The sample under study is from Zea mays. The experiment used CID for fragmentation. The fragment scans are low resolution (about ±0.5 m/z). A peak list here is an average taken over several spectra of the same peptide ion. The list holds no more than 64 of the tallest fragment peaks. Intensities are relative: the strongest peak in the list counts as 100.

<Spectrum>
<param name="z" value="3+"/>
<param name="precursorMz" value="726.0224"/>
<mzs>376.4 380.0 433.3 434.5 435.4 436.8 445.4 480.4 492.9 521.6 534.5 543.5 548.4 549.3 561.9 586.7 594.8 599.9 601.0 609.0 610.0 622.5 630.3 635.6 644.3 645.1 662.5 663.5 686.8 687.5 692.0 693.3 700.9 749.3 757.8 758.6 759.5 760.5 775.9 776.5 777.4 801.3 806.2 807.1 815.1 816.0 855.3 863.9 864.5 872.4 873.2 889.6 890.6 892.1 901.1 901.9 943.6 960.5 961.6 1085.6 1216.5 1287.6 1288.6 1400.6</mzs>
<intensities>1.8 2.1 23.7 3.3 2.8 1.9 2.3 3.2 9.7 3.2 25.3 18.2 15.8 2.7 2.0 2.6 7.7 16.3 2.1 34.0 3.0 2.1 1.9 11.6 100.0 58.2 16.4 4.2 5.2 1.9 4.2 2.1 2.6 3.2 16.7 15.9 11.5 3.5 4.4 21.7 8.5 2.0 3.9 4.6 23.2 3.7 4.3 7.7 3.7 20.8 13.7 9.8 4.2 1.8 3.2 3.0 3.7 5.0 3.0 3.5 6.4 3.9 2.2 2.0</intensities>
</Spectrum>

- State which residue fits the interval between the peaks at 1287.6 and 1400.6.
  Peak-to-peak difference 113.0; matches leucine or isoleucine (L/I), residue mass 113.1.

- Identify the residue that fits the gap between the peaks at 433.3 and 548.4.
  Observed difference: 115.1. Matching residue: aspartate (D). Residue mass: 115.0.

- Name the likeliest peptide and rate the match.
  {"(+229.16)-HIGGC(+57.02)DDTMALNNDGK(+229.16)": 0.99}

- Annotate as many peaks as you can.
  y1 376.4, y2 433.3, y3 548.4, y4 662.5, y5 776.5, y6 889.6, y6 2+ 445.4, y7 960.5, b2 480.4, b7 2+ 492.9, b8 1085.6, b8 2+ 543.5, b9 1216.5, b9 2+ 609.0, b10 1287.6, b10 2+ 644.3, b11 1400.6, b11 2+ 700.9, b12 2+ 757.8, b13 2+ 815.1, b14 2+ 872.4, b15 2+ 901.1, y7-NH3 943.6, b8-H2O 2+ 534.5, b9-H2O 2+ 599.9, b10-H2O 2+ 635.6, y2 13C 434.5, y3 13C 549.3, y4 13C 663.5, y5 13C 777.4, y6 13C 890.6, y7 13C 961.6, b10 13C 1288.6

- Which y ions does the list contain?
  y1, y2, y3, y4, y5, y6 and y7.

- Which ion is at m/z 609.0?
  The ion b9 2+ accounts for m/z 609.0: the first 9 residues (HIGGCDDTM), charge 2+.

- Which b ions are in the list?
  b2, b7, b8, b9, b10, b11, b12, b13, b14 and b15.